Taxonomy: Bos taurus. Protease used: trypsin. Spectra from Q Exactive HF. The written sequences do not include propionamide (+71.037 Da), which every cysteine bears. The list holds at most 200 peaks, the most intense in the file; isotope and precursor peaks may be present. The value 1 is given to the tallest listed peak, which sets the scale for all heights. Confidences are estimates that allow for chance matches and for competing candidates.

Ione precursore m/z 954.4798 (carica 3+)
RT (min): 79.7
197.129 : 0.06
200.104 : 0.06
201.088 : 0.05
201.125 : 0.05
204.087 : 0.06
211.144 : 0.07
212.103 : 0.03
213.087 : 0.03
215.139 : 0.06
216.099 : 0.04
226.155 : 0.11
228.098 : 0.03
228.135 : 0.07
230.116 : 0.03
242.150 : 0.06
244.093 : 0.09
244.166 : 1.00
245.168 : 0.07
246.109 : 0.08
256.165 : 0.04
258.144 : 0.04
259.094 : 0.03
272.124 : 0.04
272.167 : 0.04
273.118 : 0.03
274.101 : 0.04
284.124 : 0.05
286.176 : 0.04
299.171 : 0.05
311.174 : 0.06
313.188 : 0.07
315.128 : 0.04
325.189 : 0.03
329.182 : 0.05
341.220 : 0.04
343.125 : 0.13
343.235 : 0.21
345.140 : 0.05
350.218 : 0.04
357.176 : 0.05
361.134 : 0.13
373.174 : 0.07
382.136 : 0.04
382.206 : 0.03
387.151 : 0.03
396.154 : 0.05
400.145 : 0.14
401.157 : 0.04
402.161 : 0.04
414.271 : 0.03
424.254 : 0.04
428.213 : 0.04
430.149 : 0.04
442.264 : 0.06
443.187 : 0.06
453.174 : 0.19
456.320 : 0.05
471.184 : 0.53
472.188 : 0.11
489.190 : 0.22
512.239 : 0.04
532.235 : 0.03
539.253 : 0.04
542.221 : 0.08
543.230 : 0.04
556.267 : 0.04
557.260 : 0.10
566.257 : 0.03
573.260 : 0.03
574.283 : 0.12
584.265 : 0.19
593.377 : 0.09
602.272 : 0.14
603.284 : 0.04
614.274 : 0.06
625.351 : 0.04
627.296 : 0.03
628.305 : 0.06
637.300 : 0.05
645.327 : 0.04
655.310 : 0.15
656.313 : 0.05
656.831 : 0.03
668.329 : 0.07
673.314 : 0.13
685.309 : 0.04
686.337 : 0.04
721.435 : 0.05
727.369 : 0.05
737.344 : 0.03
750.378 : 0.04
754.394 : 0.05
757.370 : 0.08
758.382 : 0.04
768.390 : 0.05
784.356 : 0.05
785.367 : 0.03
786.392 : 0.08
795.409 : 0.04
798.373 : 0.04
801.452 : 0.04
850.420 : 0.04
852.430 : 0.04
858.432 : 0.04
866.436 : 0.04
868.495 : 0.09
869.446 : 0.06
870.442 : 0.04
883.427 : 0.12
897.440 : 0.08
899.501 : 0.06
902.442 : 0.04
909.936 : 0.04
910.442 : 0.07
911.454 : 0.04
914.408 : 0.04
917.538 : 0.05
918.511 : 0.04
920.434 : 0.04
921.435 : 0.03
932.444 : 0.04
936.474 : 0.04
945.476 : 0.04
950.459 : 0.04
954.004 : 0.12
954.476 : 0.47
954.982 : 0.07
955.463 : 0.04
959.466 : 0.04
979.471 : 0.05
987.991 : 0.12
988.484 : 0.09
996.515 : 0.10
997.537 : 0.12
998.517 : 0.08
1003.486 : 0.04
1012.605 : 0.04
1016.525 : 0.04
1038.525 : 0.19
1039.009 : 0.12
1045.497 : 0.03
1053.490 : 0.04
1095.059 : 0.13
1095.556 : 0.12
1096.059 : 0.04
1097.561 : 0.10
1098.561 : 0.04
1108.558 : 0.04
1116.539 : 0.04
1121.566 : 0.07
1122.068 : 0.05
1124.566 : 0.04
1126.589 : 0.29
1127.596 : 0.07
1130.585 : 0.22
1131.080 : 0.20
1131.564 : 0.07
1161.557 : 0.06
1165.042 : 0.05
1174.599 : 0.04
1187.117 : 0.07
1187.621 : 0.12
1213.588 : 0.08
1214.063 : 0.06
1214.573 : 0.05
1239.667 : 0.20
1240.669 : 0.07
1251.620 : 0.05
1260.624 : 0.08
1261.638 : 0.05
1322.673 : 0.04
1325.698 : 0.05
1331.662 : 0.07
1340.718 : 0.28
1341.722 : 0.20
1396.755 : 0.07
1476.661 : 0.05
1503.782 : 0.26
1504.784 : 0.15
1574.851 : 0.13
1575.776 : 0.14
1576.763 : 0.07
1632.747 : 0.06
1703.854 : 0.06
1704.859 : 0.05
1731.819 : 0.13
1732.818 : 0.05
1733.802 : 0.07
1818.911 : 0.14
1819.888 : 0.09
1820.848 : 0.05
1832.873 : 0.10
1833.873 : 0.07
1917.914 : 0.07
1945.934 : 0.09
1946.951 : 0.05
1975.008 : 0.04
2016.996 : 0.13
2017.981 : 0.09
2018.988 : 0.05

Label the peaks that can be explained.
244.166 (y2), 343.235 (y3), 456.320 (y4), 593.377 (y5), 721.435 (y6), 868.495 (y7), 997.537 (y8), 1126.589 (y9), 1239.667 (y10), 1340.718 (y11), 1503.782 (y12), 1574.851 (y13), 1703.854 (y14), 852.430 (y14²⁺), 1818.911 (y15), 909.936 (y15²⁺), 959.466 (y16²⁺), 1975.008 (y17), 987.991 (y17²⁺), 1038.525 (y18²⁺), 1095.059 (y19²⁺), 1130.585 (y20²⁺), 1187.117 (y21²⁺), 246.109 (b3), 361.134 (b4), 489.190 (b6), 602.272 (b7), 673.314 (b8), 786.392 (b9), 226.155 (y2-H2O), 1108.558 (y9-H2O), 950.459 (y16-H2O²⁺), 979.471 (y17-NH3²⁺), 1121.566 (y20-H2O²⁺), 228.098 (b3-H2O), 343.125 (b4-H2O), 400.145 (b5-H2O), 471.184 (b6-H2O), 584.265 (b7-H2O), 655.310 (b8-H2O), 768.390 (b9-H2O), 869.446 (b10-H2O), 574.283 (a7), 954.476 (precursor³⁺), 197.129 (int. VP), 201.088 (int. EA), 215.139 (int. LT), 242.150 (int. GAI), 244.093 (int. DGA), 256.165 (int. AIA), 258.144 (int. TGV), 259.094 (int. EE), 272.124 (int. GVD), 274.101 (int. GTD), 286.176 (int. ALT), 313.188 (int. GAIA), 345.140 (int. TDGA), 350.218 (int. HLV), 357.176 (int. DGAI), 373.174 (int. TGVD), 245.168 (y2+i), 472.188 (b6-H2O+i), 656.313 (b8-H2O+i), 870.442 (b10-H2O+i), 910.442 (y15²⁺+i), 988.484 (y17²⁺+i), 1095.556 (y19²⁺+i), 1096.059 (y19²⁺+2i), 1122.068 (y20-H2O²⁺+i), 1127.596 (y9+i), 1131.080 (y20²⁺+i), 1187.621 (y21²⁺+i), 1240.669 (y10+i), 1341.722 (y11+i), 1504.784 (y12+i), 1704.859 (y14+i)

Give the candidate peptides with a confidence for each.
1. SGTDGAIALTGVDEAYTLEEFQHLVPK (firm)